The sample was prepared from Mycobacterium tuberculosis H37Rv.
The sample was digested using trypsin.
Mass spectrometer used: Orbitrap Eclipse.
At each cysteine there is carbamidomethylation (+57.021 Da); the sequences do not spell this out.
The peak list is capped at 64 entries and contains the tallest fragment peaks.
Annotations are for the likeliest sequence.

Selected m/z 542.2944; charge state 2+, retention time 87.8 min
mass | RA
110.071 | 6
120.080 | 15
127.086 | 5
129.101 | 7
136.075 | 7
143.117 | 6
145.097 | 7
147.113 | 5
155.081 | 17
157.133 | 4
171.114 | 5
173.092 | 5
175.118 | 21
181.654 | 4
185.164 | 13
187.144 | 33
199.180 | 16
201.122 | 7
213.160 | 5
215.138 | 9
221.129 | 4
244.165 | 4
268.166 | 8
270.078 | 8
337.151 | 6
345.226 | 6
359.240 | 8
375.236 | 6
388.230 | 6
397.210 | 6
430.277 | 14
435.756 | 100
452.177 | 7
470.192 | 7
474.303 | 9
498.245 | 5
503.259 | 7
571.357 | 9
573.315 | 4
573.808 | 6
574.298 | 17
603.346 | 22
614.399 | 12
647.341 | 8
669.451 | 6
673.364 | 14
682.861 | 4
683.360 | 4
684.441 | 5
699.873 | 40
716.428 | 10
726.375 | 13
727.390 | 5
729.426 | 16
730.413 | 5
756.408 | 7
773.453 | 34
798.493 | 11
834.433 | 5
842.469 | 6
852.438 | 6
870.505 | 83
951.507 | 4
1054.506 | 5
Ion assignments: 175.118 (y1), 155.081 (a2), 729.426 (y7), 430.277 (y4), 614.399 (y6), 359.240 (y3), 470.192 (b5), 452.177 (b5-H2O), 337.151 (b4-H2O)
Potential peptides: {"[Gln->pyro-Glu]-QAATDALAALR": 0.90}
Modified residues: cyclisation to pyroglutamate on the N-terminus | Elemental formula: C46H78N14O16 | Precursor error: +2.1 ppm | Explained intensity: 14% | Protein match: Probable helicase HelY (helY, P9WMR1) | Residues: 542-552 | Taxon: Mycobacterium tuberculosis | Measured neutral mass: 1082.574 Da
Another precursor seems to contribute: TLPGIEVLSR, 2+, precursor 542.82. Ions: 215.138 (b2), 375.236 (y3), 474.303 (y4), 603.346 (y5), 716.428 (y6), 773.453 (y7), 870.505 (y8)